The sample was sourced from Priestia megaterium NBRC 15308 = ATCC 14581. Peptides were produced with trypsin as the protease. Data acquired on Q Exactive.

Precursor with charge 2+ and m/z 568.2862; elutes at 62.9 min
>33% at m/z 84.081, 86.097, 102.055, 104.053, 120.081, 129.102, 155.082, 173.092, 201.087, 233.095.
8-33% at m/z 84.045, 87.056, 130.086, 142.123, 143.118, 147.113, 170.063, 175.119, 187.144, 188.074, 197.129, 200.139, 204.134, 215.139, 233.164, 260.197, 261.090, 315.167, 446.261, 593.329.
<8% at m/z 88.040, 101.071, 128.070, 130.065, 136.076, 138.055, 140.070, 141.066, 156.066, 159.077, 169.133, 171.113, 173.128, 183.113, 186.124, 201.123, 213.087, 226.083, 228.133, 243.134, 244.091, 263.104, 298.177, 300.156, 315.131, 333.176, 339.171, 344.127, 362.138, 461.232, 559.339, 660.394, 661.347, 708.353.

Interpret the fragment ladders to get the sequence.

Precursor record: m/z 568.2862 | charge 2+ | neutral mass 1134.558 Da.

y series read C-terminus first; origin at water plus a proton (19.018):
y1 147.113: +128.095 = K
y2 204.134: +57.021 = G
y3 333.176: +129.042 = E
y4 446.261: +113.085 = L/I
y5 593.329: +147.068 = F
y6 708.353: +115.024 = D
Gap between the last y ion and the whole peptide (MH+): 427.21 = an unassigned stretch

b ladder (N-terminus first), start = proton (1.007):
b2 201.087: +200.080 = a gap consistent with A + E, or C + P
b3 315.131: +114.044 = N

The complement of y 708.353 lies 113.09 from b 315.131: L/I

These steps get as far as [gap 200.080]NLDFLEGK, leaving the gaps open. L stands for leucine or isoleucine, which have the same mass.

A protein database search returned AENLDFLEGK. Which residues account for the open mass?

The gap of 200.080 is AE, calculated 200.080.
Calculated mass 1134.556 Da; observed 1134.558 Da.

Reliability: 99%
Explained peaks:
147.113: y1
204.134: y2
333.176: y3
446.261: y4
593.329: y5
708.353: y6
201.087: b2
315.131: b3
129.102: y1-H2O
130.086: y1-NH3
186.124: y2-H2O
315.167: y3-H2O
173.092: a2
300.156: internal LEG
84.045: immonium E-H2O
84.081: immonium K-NH3
86.097: immonium L/I
87.056: immonium N
88.040: immonium D
102.055: immonium E
120.081: immonium F